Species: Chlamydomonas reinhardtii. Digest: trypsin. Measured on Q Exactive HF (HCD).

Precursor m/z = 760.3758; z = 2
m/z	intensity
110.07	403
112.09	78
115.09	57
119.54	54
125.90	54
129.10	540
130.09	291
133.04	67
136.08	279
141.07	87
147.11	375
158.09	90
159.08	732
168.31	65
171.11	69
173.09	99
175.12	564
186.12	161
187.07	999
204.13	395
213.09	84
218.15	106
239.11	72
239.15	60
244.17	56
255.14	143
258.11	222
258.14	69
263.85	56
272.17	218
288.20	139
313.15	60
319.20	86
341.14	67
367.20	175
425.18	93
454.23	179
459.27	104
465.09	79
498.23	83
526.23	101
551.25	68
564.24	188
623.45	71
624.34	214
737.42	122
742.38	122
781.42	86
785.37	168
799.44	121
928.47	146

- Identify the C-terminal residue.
  Lysine (K)

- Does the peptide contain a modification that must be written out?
  None to report.

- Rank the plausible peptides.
  DAATGETHIGLSYGK, probability 0.99

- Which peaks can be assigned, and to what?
  b2 = 187.07; a2 = 159.08; y1-H2O = 129.10; imm(H) = 110.07; y2 = 204.13; y1 = 147.11; y1-NH3 = 130.09; imm(Y) = 136.08; b3 = 258.11; y6 = 624.34; y4 = 454.23; y3 = 367.20; y2-H2O = 186.12; y7 = 737.42; int AT = 173.09; int GETH = 425.18; int TH = 239.11; int GLS = 258.14; int IG = 171.11; b4-H2O = 341.14

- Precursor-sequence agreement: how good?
  Error in ppm: +3.7 (calculated m/z 760.3730).

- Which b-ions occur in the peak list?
  b2 and b3.

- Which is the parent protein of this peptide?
  Pyruvate kinase (CHLRE_05g234700v5, A0A2K3DST4), residues 1371 to 1385.

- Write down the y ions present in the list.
  y1, y2, y3, y4, y6 and y7.